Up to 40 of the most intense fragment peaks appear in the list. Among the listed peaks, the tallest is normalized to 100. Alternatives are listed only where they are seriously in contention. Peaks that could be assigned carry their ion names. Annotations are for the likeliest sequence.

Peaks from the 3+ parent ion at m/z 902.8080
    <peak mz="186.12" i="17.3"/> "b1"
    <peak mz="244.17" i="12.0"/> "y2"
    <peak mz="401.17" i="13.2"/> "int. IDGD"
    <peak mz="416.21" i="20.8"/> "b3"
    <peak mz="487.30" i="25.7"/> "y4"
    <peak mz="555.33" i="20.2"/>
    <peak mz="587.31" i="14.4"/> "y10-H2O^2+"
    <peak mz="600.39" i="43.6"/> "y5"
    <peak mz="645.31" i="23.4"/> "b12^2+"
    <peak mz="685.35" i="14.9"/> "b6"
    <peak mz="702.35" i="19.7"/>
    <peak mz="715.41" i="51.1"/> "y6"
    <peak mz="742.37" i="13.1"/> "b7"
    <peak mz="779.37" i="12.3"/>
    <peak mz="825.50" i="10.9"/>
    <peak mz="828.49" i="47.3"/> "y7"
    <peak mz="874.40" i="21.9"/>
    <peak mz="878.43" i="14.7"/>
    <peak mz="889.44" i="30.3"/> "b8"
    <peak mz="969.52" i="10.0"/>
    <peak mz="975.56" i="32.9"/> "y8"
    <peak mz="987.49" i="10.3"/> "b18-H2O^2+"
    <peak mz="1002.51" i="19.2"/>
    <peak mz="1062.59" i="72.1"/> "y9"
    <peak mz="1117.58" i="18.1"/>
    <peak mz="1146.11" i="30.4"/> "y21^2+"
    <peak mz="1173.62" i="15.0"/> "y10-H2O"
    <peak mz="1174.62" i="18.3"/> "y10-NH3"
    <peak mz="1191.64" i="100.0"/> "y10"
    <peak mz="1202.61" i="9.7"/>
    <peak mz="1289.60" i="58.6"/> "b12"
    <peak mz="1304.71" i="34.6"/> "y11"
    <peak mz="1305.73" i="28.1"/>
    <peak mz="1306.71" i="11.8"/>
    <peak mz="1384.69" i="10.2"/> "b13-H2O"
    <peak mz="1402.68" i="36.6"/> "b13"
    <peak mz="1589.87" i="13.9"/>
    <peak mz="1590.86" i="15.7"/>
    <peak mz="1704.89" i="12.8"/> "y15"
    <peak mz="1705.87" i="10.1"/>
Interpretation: (cam)-KTEPATGFIDGDLIESFLDISRPK (0.50); alternatively K(cam)TEPATGFIDGDLIESFLDISRPK (0.40)
Protein match: DNA damage-binding protein 1 (DDB1, Q16531); Species: Homo sapiens

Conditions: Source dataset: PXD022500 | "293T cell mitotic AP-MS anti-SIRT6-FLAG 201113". Material from Homo sapiens was analysed. Conditions of this sample: strain: HEK293T; material: cells; treatment: paclitaxel (mitotic arrest); time: mitosis; medium: DMEM with 10% fetal bovine serum; extract: anti-FLAG immunoprecipitation, in-gel digest. Digest: trypsin. Spectra from Q Exactive HF, fragmentation method HCD.